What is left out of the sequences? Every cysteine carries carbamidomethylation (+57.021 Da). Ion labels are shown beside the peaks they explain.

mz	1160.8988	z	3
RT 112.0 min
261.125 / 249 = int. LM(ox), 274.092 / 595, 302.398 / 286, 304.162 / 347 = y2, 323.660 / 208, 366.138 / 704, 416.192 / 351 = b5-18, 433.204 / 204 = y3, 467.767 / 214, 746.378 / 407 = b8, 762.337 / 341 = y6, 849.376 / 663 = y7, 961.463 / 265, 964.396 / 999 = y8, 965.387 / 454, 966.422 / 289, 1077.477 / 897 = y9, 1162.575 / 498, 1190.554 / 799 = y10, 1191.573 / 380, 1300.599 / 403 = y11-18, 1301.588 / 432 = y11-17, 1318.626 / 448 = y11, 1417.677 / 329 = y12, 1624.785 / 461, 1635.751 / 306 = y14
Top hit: SFAAGIQALGGTNINDAMLM(ox)AVQLLDSSNQEER - very likely or SFAAGIQALGGTNINDAM(ox)LMAVQLLDSSNQEER - long shot
These differ only in where the modification sits.
Modifications: oxidation on M20; Cleavages seen: 11 of 32; Protein: Inter-alpha-trypsin inhibitor heavy chain H4 (ITIH4, Q14624); Location: 339-371

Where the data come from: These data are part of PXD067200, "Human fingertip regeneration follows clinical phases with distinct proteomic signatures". Sample organism: Homo sapiens. Sample conditions: material: wound fluid; clinical group: fingertip amputation wound; treatment: silicone finger cap. Proteolysis was carried out with trypsin. The instrument in this experiment was Q Exactive HF.